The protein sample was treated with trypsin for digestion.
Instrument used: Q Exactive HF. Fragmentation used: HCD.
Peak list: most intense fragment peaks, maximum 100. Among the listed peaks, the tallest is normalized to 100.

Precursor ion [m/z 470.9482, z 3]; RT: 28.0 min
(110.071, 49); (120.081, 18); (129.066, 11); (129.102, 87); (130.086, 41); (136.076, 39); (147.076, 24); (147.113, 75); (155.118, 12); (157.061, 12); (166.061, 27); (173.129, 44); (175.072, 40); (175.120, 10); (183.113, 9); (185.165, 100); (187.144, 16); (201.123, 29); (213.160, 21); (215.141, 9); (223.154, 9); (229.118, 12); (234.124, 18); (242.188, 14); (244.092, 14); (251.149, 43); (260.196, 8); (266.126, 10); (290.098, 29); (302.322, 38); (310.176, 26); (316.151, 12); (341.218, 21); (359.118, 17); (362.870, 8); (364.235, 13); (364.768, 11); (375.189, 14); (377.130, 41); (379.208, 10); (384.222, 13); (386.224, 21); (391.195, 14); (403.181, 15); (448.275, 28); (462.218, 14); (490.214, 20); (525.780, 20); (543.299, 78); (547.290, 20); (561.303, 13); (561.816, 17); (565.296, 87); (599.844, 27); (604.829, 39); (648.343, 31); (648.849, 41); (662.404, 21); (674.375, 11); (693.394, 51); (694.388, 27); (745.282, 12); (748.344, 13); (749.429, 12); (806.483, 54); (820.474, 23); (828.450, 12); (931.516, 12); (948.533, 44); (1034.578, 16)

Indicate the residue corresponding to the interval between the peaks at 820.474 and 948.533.
The gap is 128.059, which matches glutamine (Q), residue mass 128.059.

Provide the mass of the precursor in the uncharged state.
1409.823 Da, from (m/z − 1.00728) × 3.

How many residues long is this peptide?
Number of residues: 13.

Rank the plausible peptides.
VIIHQASTLTSIK (near certain)

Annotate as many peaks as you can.
y1 147.11, y2 260.20, y4 448.28, y8 820.47, y9 948.53, y10++ 543.30, y11++ 599.84, b2 213.16, b6 662.40, b7 749.43, y1-H2O 129.10, y1-NH3 130.09, y2-H2O 242.19, y9-NH3 931.52, a2 185.17, int IIH 364.24, int IHQ 379.21, immonium H 110.07
Probably mixed in: LSSSDIIKPSAYK, 3+, precursor 470.26. Ions: b2 201.12, y2 310.18, b4 375.19, b5 490.21, y5 565.30, y6 693.39